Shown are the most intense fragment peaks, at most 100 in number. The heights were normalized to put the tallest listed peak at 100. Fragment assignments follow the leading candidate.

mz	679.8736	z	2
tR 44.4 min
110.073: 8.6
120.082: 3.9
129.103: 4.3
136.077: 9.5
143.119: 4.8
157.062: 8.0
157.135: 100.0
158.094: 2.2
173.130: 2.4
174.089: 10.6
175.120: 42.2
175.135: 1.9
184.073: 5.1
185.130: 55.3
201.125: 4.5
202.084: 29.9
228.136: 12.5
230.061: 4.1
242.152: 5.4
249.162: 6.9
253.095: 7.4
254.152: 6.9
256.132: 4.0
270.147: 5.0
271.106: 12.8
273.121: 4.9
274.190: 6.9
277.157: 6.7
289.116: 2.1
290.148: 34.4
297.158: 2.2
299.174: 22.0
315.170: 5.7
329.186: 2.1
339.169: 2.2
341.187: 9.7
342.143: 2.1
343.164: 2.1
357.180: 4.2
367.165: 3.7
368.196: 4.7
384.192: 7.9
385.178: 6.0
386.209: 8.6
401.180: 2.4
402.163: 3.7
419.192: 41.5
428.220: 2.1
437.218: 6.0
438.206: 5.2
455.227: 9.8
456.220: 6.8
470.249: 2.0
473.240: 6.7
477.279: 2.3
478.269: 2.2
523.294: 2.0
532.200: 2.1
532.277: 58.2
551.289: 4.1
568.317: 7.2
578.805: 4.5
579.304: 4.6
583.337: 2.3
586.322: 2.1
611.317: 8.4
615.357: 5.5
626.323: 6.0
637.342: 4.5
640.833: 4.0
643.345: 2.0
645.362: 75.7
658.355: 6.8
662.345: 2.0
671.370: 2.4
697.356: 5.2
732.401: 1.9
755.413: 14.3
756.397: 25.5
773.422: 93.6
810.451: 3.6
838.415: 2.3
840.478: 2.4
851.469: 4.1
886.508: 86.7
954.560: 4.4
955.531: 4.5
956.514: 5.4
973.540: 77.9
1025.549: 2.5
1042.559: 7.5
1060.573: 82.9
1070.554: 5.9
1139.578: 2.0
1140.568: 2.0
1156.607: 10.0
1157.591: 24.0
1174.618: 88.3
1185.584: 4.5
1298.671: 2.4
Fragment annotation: y1+ 175.120, y2+ 290.148, y3+ 419.192, y4+ 532.277, y5+ 645.362, y6+ 773.422, y7+ 886.508, y8+ 973.540, y9+ 1060.573, y10+ 1174.618, b2+ 185.130, b3+ 299.174, b4+ 386.209, b5+ 473.240, b6+ 586.322, y1-NH3+ 158.094, y2-NH3+ 273.121, y3-H2O+ 401.180, y3-NH3+ 402.163, y6-H2O+ 755.413, y6-NH3+ 756.397, y8-H2O+ 955.531, y8-NH3+ 956.514, y8-H2O++ 478.269, y9-H2O+ 1042.559, y10-H2O+ 1156.607, y10-NH3+ 1157.591, y10-H2O++ 578.805, y10-NH3++ 579.304, b4-H2O+ 368.196, b5-H2O+ 455.227, b6-H2O+ 568.317, b7-NH3+ 697.356, a2+ 157.135, internal SL-CO 173.130, internal NS-CO 174.089, internal NS-H2O 184.073, internal SL 201.125, internal NS 202.084, internal LN 228.136, internal LQ 242.152, internal NSS-H2O 271.106, internal NSS 289.116, internal LNS-H2O 297.158, internal LNS 315.170, internal SLQ 329.186
Rank 1: ALNSSLQLLEDR
ID confidence: 99%
Modified residues: none; Elemental formula: C57H99N17O21; Error: +9.2 ppm; Intensity explained: 82%; Bonds covered: 10 of 11; Protein's organism: Homo sapiens; Precursor neutral mass: 1357.733 Da

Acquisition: The material is from Homo sapiens. These are HCD spectra.